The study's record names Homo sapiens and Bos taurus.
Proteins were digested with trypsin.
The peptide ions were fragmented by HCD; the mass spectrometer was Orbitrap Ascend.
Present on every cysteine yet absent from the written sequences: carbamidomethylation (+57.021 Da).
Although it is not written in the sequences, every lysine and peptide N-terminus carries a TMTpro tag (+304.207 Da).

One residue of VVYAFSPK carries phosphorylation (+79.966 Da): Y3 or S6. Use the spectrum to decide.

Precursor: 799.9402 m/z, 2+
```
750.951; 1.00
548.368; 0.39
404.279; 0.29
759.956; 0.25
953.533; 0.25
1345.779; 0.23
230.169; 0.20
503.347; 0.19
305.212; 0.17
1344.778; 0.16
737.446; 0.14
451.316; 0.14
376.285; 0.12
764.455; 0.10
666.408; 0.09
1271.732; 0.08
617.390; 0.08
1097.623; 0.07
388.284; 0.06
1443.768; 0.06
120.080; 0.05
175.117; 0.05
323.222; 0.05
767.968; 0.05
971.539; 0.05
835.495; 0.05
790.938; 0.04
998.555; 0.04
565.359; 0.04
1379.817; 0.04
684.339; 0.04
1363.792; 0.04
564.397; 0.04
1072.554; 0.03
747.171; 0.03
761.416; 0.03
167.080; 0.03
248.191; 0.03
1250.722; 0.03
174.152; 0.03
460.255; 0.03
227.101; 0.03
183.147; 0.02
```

The fragment evidence, b3 at 666.408 and b4 at 737.446, agrees with S6 but not with Y3. Answer: S6 (VVYAFS[Phospho]PK).

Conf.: 99%
Ions assigned:
750.951: prec-98^2
548.368: y2
404.279: b1
953.533: b6-98
503.347: b2
305.212: whole tag
737.446: b4
451.316: y1
376.285: a1
764.455: y4-98
666.408: b3
617.390: y3-98
1097.623: y7-98
120.080: imm. F
835.495: y5-98
790.938: prec-18^2
998.555: y6-98